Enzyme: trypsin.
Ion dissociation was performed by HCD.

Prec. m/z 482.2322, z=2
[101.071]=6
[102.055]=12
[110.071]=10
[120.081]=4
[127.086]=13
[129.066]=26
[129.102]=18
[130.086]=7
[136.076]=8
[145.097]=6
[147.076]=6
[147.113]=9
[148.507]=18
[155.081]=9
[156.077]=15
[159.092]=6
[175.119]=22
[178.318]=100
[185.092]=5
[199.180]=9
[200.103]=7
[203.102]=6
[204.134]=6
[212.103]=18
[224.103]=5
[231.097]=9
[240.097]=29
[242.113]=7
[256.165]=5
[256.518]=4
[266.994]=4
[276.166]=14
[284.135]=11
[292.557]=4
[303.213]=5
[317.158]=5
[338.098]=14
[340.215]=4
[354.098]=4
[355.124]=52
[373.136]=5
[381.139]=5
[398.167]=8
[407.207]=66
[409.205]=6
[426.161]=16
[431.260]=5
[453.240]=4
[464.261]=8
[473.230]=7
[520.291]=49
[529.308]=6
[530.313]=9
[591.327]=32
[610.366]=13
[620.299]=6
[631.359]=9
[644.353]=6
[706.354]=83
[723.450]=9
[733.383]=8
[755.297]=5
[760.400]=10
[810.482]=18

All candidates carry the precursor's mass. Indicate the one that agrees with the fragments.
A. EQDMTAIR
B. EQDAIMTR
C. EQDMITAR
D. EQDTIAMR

B, i.e. EQDAIMTR. b and y ions matched in the spectrum: 4 for A, 7 for B, 4 for C and 4 for D.

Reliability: 99%
Labelled peaks: {"imm(Q)": 101.071, "a1": 102.055, "y1": 175.119, "b2-H2O": 240.097, "y2": 276.166, "b3-H2O": 355.124, "b3": 373.136, "y3": 407.207, "b4-H2O": 426.161, "parent-H2O²⁺": 473.230, "y4": 520.291, "y5": 591.327, "y6": 706.354}
Likely co-fragmented peptide: GPSLVNHLK [z=2] - y1 147.113, b2 155.081, b3 242.113, y5 610.366, y6 723.450, y7 810.482